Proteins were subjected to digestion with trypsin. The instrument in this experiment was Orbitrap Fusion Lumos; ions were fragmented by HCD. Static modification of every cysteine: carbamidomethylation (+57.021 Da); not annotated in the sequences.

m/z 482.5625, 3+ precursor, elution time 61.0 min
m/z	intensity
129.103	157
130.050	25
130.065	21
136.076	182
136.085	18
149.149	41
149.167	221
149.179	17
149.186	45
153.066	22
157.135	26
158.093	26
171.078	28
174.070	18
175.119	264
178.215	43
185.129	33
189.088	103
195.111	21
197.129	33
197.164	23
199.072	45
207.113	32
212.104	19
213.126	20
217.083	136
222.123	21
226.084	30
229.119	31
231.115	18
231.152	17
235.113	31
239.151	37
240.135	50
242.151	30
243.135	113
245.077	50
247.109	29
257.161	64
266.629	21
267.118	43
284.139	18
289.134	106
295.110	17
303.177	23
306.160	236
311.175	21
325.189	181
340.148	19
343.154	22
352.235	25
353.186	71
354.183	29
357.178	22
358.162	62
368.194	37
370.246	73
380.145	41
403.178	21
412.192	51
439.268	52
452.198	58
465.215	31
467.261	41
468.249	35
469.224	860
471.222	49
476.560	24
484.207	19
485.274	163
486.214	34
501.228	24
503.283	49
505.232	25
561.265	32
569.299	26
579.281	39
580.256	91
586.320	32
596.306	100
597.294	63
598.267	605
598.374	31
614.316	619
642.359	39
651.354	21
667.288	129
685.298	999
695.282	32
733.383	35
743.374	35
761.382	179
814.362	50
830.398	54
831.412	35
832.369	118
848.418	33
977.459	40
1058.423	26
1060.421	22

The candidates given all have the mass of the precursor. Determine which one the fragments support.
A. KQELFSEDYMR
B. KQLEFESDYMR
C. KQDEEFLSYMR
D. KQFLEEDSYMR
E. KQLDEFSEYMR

E, namely KQLDEFSEYMR.

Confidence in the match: secure
Peak annotations:
* 685.298 = y5
* 469.224 = y3
* 614.316 = b5
* 598.267 = y4
* 175.119 = y1
* 306.160 = y2
* 136.076 = Y immonium
* 761.382 = b6
* 485.274 = b4
* 217.083 = SE internal
* 667.288 = y5-H2O
* 832.369 = y6
* 289.134 = y2-NH3
* 189.088 = SE-CO internal
* 596.306 = b5-H2O
* 580.256 = y4-H2O
* 370.246 = b3
* 257.161 = b2
* 597.294 = b5-NH3
* 358.162 = LDE internal
* 452.198 = y3-NH3
* 830.398 = b7-H2O
* 814.362 = y6-H2O
* 240.135 = b2-NH3
* 245.077 = DE internal
* 199.072 = SE-H2O internal
* 267.118 = YM-CO internal
* 380.145 = SEY internal
* 467.261 = b4-H2O
* 977.459 = b8
* 239.151 = b2-H2O
* 743.374 = b6-H2O
* 468.249 = b4-NH3
* 848.418 = b7
* 586.320 = a5
* 235.113 = y3^2
* 229.119 = LD internal
* 242.151 = QL internal
* 1058.423 = y8-H2O
* 158.093 = y1-NH3
* 352.235 = b3-H2O
* 505.232 = LDEF internal
* 476.560 = prec-H2O^3
* 343.154 = y5^2
* 357.178 = QLD internal
* 340.148 = LDE-H2O internal
* 295.110 = YM internal